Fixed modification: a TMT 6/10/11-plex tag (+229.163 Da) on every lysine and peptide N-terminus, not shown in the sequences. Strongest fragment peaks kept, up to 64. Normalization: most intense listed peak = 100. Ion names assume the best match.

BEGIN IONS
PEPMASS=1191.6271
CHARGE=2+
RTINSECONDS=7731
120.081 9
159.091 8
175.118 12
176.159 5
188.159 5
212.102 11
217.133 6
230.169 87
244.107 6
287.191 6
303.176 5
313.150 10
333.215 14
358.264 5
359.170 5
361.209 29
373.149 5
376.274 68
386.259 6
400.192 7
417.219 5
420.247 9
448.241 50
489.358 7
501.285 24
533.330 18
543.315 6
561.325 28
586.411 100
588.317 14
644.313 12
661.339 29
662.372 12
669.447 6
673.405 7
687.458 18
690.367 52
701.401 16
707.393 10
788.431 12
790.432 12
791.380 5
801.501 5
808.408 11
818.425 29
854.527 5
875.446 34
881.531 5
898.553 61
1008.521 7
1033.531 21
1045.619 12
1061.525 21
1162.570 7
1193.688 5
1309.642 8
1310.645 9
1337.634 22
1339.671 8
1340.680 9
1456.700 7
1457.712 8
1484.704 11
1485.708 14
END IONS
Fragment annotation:
120.081	imm. F
159.091	imm. W
212.102	internal PN
230.169	tag ion
244.107	internal GW
313.150	internal PNT
333.215	a1
358.264	y1-H2O
359.170	internal FPN
361.209	b1
373.149	internal GWE
376.274	y1
420.247	a2
448.241	b2
489.358	y2
533.330	a3
543.315	b3-H2O
561.325	b3
586.411	y3
662.372	a4
669.447	y4-H2O
687.458	y4
690.367	b4
790.432	a5
801.501	y5
818.425	b5
875.446	b6
881.531	y6-NH3
898.553	y6
1033.531	a7
1045.619	y7
1061.525	b7
1309.642	a9
1310.645	a9 13C
1337.634	b9
1456.700	a10
1457.712	a10 13C
1484.704	b10
1485.708	b10 13C
Likeliest peptide: MSIEQGWEFFPNTPIK [99%]
Theoretical neutral mass: 2381.2495 Da | Precursor mass error: -4.1 ppm | Backbone bonds with an ion: 14 of 15 | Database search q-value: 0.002 | Measured neutral mass: 2381.240 Da

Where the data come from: Species: Drosophila melanogaster. The digesting enzyme was trypsin. Instrument and fragmentation method: Orbitrap Fusion, HCD.